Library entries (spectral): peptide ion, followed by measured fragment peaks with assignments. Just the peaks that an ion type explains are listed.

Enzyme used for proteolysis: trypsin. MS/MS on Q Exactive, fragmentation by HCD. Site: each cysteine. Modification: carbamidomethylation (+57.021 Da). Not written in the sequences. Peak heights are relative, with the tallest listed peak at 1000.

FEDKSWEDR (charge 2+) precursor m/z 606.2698
84.045 | 102 (E-H2O immonium)
84.081 | 384 (K-NH3 immonium)
102.055 | 114 (E immonium)
112.087 | 77 (R-NH3 immonium)
120.081 | 1000 (F immonium)
158.092 | 71 (y1-NH3)
175.119 | 584 (y1)
249.124 | 466 (a2)
277.118 | 162 (b2)
290.146 | 192 (y2)
392.146 | 60 (b3)
410.700 | 88 (y6++)
419.188 | 72 (y3)
468.214 | 109 (y7++)
523.731 | 109 (y8-H2O++)
692.299 | 560 (y5)
820.393 | 185 (y6)
935.422 | 267 (y7)
Est. probability: 98%

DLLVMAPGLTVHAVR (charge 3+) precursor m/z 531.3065
110.071 | 99 (H immonium)
127.087 | 62 (internal PG-CO)
141.102 | 122 (internal AP-CO)
155.081 | 241 (internal PG)
169.097 | 70 (internal AP)
175.090 | 110 (internal MA-CO)
175.119 | 220 (y1)
185.165 | 212 (internal LV-CO)
201.123 | 1000 (a2)
203.085 | 57 (internal MA)
203.121 | 161 (internal VM-CO)
213.159 | 165 (internal LV)
215.139 | 51 (internal LT)
226.118 | 54 (internal APG)
229.118 | 831 (b2)
231.116 | 168 (internal VM)
268.165 | 128 (internal PGL)
333.190 | 60 (y6-NH3++)
342.202 | 282 (b3)
345.225 | 92 (y3)
398.247 | 59 (y7++)
426.755 | 96 (y8++)
466.277 | 76 (y9-H2O++)
475.282 | 762 (y9++)
482.282 | 219 (y4)
510.801 | 93 (y10++)
581.351 | 153 (y5)
682.398 | 309 (y6)
795.484 | 77 (y7)
852.504 | 235 (y8)
949.557 | 397 (y9)
1020.594 | 82 (y10)
Est. probability: 99%

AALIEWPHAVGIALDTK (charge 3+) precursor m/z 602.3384
129.102 | 1000 (y1-H2O)
130.086 | 471 (y1-NH3)
143.081 | 540 (b2)
147.113 | 871 (y1)
159.091 | 587 (W immonium)
248.160 | 979 (y2)
256.165 | 599 (b3)
356.218 | 267 (internal LIE)
363.187 | 199 (y3)
512.792 | 523 (y10++)
547.309 | 185 (y5)
561.320 | 612 (y11++)
709.875 | 156 (y13-H2O++)
816.483 | 371 (y8)
887.519 | 454 (y9)
1024.579 | 208 (y10)
1121.629 | 466 (y11)
Est. probability: 99%